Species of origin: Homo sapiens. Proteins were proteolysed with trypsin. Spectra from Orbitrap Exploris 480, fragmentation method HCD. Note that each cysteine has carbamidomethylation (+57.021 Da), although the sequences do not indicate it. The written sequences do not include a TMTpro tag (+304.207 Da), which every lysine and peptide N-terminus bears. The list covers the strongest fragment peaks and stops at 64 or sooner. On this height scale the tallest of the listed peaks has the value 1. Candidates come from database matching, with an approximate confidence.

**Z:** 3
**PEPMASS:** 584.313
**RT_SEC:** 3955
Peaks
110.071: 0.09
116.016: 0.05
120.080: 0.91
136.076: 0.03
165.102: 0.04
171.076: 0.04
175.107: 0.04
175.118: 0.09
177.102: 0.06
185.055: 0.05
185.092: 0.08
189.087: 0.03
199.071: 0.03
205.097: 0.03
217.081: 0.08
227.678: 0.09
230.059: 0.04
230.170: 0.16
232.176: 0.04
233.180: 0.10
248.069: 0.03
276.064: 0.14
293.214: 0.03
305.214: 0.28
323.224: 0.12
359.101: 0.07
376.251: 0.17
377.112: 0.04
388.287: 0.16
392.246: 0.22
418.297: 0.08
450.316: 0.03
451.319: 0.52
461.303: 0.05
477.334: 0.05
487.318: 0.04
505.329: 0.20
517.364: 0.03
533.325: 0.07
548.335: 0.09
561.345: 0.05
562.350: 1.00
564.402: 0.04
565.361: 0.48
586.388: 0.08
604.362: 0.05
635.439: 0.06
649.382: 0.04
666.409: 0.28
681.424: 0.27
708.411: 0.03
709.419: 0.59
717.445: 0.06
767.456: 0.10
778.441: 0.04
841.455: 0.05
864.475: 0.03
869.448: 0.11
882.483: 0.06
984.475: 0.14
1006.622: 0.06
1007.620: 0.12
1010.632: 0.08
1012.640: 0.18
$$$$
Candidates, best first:
1. SLGFCDTTNK (confidence 99%)
Modified residues: only the fixed ones
Calculated monoisotopic mass: 1749.9217 Da
Share of listed intensity explained: 70%
Backbone bonds with an ion: 9 of 9
Source protein: Complement C1q subcomponent subunit A (C1QA, P02745)
Position in protein: 186-195
Precursor neutral mass: 1749.917 Da
What each peak is:
120.08: immonium F
177.10: internal GF-CO
189.09: internal DT-CO
199.07: internal DT-H2O
205.10: internal GF
217.08: internal DT
248.07: internal CD-CO
276.06: internal CD
305.21: cleaved tag
359.10: internal CDT-H2O
377.11: internal CDT
392.25: b1
451.32: y1
477.33: a2
487.32: b2-H2O
505.33: b2
548.34: y2-NH3
562.35: b3
565.36: y2
649.38: y3-NH3
666.41: y3
681.42: a4
709.42: b4
767.46: y4
841.46: a5
864.48: y5-H2O
869.45: b5
882.48: y5
984.48: b6